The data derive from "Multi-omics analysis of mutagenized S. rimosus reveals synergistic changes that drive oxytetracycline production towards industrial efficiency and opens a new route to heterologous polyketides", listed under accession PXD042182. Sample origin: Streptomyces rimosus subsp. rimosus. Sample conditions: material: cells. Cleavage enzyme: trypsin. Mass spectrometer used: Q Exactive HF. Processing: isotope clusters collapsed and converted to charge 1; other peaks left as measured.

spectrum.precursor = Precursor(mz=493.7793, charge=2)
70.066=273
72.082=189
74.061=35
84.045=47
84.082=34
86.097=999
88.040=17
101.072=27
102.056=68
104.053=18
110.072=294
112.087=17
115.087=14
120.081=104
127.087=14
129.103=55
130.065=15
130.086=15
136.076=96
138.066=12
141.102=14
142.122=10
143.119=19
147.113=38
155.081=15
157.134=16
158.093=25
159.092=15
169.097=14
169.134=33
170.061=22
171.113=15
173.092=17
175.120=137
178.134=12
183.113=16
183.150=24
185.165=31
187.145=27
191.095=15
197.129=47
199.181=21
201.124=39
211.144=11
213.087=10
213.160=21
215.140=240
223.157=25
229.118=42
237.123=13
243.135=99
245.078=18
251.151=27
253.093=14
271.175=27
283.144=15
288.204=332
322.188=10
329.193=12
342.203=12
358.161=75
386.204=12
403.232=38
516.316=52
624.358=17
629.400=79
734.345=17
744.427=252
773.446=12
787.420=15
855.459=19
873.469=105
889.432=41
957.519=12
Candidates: {"LEDLLDLR": 0.99}
PTMs: none
Formula: C43H75N11O15
Mass error: -0.4 ppm
From protein: PAC2 family protein (SRIMR7_33250, A0ABY3ZC89)
Position in protein: 213-220
Species: Streptomyces rimosus
Measured neutral mass: 985.544 Da
Peak assignments: 84.045 -> immonium E-18, 86.097 -> immonium L/I, 88.040 -> immonium D, 102.056 -> immonium E, 112.087 -> immonium R-17, 158.093 -> y1-17, 175.120 -> y1, 201.124 -> int(DL-28), 215.140 -> a2, 229.118 -> int(DL), 243.135 -> b2, 245.078 -> int(ED), 271.175 -> y2-17, 288.204 -> y2, 342.203 -> int(DLL), 358.161 -> b3, 386.204 -> y3-17, 403.232 -> y3, 516.316 -> y4, 629.400 -> y5, 744.427 -> y6, 855.459 -> y7-18, 873.469 -> y7